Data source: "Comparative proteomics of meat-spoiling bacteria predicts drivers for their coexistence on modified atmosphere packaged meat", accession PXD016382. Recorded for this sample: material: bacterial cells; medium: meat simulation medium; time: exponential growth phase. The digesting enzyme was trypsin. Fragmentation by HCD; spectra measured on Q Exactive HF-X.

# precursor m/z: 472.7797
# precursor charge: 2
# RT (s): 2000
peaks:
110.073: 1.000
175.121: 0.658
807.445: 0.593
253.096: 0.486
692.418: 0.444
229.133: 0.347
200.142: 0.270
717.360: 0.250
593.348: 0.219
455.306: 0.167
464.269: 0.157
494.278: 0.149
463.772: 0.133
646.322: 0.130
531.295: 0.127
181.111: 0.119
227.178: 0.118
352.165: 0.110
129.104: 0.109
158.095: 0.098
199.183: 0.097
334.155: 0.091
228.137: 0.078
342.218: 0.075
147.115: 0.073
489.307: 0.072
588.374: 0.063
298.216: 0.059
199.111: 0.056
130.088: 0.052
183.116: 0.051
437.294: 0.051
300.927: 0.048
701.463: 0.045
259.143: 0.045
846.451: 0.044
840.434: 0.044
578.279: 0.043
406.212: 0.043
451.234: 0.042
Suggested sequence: QDLVDKVK (moderate, 75%)
Neutral mass: 943.545 Da
Annotation:
mz,ion
147.115,y(1)
489.307,y(4)
588.374,y(5)
701.463,y(6)
130.088,y(1)-NH3
463.772,precursor-H2O(2+)
464.269,precursor-NH3(2+)